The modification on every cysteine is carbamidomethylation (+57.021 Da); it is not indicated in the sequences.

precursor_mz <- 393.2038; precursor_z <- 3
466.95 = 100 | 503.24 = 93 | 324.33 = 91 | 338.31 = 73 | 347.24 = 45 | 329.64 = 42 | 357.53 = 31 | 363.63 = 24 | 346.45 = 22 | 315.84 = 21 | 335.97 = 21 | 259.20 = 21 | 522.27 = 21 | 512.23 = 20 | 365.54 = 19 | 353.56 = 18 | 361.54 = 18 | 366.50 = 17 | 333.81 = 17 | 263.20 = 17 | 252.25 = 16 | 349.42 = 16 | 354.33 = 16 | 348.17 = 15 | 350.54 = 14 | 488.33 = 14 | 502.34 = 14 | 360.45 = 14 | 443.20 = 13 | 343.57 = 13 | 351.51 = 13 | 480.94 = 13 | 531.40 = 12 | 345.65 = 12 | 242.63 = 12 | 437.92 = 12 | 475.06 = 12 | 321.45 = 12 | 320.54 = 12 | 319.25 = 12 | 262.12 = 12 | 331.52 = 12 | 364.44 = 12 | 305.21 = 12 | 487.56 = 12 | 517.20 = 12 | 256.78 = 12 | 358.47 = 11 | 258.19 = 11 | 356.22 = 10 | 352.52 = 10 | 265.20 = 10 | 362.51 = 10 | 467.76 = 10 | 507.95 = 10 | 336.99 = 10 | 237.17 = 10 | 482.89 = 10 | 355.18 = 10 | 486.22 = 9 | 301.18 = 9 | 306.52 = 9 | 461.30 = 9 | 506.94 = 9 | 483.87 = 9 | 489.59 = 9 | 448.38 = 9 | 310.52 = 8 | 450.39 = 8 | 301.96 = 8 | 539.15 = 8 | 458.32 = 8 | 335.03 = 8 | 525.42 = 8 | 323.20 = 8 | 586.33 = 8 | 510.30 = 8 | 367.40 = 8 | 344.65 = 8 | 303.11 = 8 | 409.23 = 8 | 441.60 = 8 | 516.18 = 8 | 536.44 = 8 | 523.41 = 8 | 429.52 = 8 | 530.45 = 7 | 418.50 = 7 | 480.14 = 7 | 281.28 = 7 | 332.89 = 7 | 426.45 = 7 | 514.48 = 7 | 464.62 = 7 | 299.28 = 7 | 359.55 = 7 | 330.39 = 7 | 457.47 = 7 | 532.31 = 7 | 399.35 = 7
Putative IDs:
1. KQTGPYAGEAR | 0.70
Peak annotations:
| m/z | ion |
|---|---|
| 466.95 | b9²⁺ |
| 503.24 | y5 |
| 338.31 | b6²⁺ |
| 512.23 | b5 |
| 525.42 | y10²⁺ |

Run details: The specimen is from Arabidopsis thaliana. Sample details: strain: Col-0; material: whole seedlings; genotype: overexpression of GFP-ΔMRF7 (lacking DUF593); treatment: GFP-Trap pull-down; time: 2 weeks; medium: half-strength MS agar; extract: GFP-Trap co-immunoprecipitate, in-gel trypsin digest. The enzyme used for digestion was trypsin. The peptide ions were fragmented by CID; the mass spectrometer was LTQ Orbitrap Velos. MS2 resolution: low (0.5 m/z tolerance).